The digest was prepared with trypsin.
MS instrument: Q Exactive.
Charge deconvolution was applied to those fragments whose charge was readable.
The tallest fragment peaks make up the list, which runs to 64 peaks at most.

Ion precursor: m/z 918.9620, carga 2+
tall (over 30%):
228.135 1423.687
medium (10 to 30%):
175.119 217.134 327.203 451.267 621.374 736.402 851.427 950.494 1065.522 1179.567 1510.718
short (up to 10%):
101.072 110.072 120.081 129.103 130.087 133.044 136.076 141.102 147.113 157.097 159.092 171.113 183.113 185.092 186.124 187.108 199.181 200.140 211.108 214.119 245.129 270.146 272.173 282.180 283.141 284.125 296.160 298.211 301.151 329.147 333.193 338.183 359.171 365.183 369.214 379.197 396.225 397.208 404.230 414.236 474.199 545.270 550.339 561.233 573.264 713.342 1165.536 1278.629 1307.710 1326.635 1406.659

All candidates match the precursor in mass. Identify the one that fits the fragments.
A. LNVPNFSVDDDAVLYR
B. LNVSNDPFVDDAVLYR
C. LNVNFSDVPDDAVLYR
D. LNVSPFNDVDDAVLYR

D.

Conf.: 99%
Interpreted peaks: y12 at 1423.687; b2 at 228.135; y7 at 851.427; y13 at 1510.718; y10 at 1179.567; y5 at 621.374; y9 at 1065.522; y6 at 736.402; b3 at 327.203; y8 at 950.494; y3 at 451.267; int(PF-CO) at 217.134; y1 at 175.119; int(PFND) at 474.199; imm F at 120.081; y11 at 1326.635; int(VS) at 187.108; b4 at 414.236; b4-NH3 at 397.208; b2-NH3 at 211.108; y2 at 338.183; imm Y at 136.076; int(PF) at 245.129; int(PFN) at 359.171; y12-NH3 at 1406.659; int(NVS) at 301.151; int(NV) at 214.119; a2 at 200.140; y4 at 550.339; b4-H2O at 396.225; int(NDV) at 329.147; int(NV-CO) at 186.124; int(SP) at 185.092; int(SP-CO) at 157.097; int(NVS-H2O) at 283.141; int(PFNDV) at 573.264; int(AV) at 171.113